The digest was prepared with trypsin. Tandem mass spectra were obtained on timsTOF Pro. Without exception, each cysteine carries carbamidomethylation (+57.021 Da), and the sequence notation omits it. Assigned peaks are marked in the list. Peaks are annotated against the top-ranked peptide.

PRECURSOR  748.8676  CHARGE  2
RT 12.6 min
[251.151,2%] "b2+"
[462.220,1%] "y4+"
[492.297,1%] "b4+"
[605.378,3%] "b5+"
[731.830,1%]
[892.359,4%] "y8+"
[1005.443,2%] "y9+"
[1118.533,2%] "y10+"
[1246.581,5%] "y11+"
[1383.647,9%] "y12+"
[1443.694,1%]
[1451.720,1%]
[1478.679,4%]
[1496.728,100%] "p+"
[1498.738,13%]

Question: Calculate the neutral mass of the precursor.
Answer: From (m/z − 1.00728) × 2 we get 1495.721 Da.

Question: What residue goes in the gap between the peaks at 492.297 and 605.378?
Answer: Gap: 113.081 | Match: leucine or isoleucine (L/I) | Residue mass: 113.084

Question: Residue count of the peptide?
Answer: Number of residues: 13.

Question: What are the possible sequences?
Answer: LHQLLGDEEGEEK [high, 99%]

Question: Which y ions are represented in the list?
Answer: y4, y8, y9, y10, y11 and y12.

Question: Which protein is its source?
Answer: Endoplasmic reticulum transmembrane protein (AM587_10005002, A0A0W8DXR7), residues 154 to 166 (other genes whose proteins hold it: 1).

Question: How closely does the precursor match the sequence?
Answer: Referenced to the computed m/z of 748.8650, the error is +3.5 ppm.

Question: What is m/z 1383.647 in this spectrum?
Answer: At m/z 1383.647: y12+, corresponding to the last 12 residues (HQLLGDEEGEEK), charge 1+.